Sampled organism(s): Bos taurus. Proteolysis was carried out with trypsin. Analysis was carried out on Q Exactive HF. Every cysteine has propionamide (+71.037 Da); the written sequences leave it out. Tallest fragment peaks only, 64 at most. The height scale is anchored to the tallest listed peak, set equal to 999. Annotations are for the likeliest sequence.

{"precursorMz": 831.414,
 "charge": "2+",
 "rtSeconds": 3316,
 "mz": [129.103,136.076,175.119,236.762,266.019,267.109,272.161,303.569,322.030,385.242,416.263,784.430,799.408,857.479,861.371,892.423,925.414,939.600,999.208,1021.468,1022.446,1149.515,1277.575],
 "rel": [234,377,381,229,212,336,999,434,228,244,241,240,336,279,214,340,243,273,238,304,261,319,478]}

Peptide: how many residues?
Its length is 14 residues.

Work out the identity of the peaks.
175.119: y1 | 416.263: y3 | 892.423: y7 | 1021.468: y8 | 1149.515: y9 | 1277.575: y10 | 272.161: b3 | 385.242: b4 | 799.408: parent-CH4SO^2

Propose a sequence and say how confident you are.
1) TGLLQQEEM[Oxidation]EAQLR	0.99

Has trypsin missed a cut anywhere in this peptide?
None were missed.